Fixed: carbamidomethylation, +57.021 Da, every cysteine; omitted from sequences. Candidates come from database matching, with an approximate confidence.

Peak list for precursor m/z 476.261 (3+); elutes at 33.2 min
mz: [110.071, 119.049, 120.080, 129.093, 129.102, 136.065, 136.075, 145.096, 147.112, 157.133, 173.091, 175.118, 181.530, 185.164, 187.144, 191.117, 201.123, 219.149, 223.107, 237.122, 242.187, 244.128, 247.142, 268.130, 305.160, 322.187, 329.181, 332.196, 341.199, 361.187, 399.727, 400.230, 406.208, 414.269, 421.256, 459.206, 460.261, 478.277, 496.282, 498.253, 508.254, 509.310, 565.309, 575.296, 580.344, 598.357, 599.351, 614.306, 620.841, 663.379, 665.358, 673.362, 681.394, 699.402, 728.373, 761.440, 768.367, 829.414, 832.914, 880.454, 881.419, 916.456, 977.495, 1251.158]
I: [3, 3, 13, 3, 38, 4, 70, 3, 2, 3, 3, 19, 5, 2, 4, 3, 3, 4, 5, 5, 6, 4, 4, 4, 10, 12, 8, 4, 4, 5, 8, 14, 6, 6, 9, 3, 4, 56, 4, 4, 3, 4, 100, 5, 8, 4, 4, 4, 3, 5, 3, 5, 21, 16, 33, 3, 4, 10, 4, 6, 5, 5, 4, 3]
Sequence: LKATPSTYSGVFR [0.98]
PTMs: none
Theoretical neutral mass: 1425.7616 Da
Backbone bonds with an ion: 10 of 12
Source protein: Protein PRRC2A (PRRC2A, P48634)
Location: 2090-2102
Protein's organism: Homo sapiens
Measured neutral mass: 1425.761 Da
Peak assignments:
120.080	immonium F
136.075	immonium Y
145.096	int(AT-CO)
173.091	int(AT)
175.118	y1
219.149	int(VF-CO)
242.187	b2
244.128	int(SGV)
247.142	int(VF)
305.160	y2-NH3
322.187	y2
341.199	b7-H2O^2+
406.208	y7-H2O^2+
414.269	b4
421.256	y3
478.277	y4
498.253	y9-H2O^2+
565.309	y5
580.344	b6-H2O
598.357	b6
681.394	b7-H2O
699.402	b7
728.373	y6
829.414	y7
916.456	y8

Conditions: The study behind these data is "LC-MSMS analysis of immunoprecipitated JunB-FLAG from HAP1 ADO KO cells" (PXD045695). Derived from Homo sapiens. The sample: strain: HAP1; material: cells; genotype: ADO knockout, transfected with JUNB-FLAG plasmid; health: chronic myelogenous leukemia derived cell line; treatment: non-targeting control siRNA; dose: 25 nM siRNA; medium: IMDM; extract: JUNB-FLAG immunoprecipitation (Flag-Trap), Arg-C digest. The spectra come from Orbitrap Eclipse, and fragmentation was by HCD.